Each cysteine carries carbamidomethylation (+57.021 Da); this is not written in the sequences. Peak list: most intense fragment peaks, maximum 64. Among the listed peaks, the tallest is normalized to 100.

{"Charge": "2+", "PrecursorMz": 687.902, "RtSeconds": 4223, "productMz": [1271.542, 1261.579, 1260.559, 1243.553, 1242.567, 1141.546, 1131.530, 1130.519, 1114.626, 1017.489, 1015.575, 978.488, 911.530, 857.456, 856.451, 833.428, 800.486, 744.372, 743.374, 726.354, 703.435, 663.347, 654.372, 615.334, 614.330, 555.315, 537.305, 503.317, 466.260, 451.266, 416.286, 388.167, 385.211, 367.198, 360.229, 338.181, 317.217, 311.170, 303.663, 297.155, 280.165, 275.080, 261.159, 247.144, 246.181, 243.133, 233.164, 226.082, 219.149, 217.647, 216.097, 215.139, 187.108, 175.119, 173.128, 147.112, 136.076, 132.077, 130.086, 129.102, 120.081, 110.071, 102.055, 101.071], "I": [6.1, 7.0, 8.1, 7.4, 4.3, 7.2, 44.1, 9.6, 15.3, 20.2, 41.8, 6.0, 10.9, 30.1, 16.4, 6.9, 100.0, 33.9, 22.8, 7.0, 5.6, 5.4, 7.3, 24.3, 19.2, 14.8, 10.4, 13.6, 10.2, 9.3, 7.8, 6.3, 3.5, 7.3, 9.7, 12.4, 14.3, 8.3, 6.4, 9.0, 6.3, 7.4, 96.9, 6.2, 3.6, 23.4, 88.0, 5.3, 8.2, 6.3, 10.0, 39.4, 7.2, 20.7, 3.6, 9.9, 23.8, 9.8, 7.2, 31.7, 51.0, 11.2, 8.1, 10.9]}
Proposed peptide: LFVSQPSLSVAVK
Probability: 99%
Modifications: none
Intensity explained: 49%
Cleavages seen: 9 of 12
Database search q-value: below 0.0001
Observed mass: 1373.789 Da
Peaks accounted for: 101.071 immonium Q | 120.081 immonium F | 129.102 y1-H2O+ | 130.086 y1-NH3+ | 147.112 y1+ | 187.108 int VS | 216.097 int SQ | 219.149 int FV-CO | 233.164 a2+ | 246.181 y2+ | 247.144 int FV | 261.159 b2+ | 317.217 y3+ | 360.229 b3+ | 416.286 y4+ | 503.317 y5+ | 555.315 int PSLSVA | 703.435 y7+ | 800.486 y8+ | 1015.575 y10+
Probably mixed in: LENCLEYLYR, 2+, precursor 686.83. Ions: 175.119 y1+ | 243.133 b2+ | 338.181 y2+ | 451.266 y3+ | 614.330 y4+ | 743.374 y5+ | 856.451 y6+

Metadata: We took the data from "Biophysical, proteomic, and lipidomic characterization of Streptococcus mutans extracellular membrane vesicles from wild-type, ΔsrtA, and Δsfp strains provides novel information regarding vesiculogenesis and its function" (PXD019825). The sample was obtained from Streptococcus mutans serotype C. Sample details: material: cytoplasmic membrane; medium: Terleckyj defined medium; genotype: wild type. The enzyme used for digestion was trypsin. The experiment used Q Exactive HF as its mass spectrometer.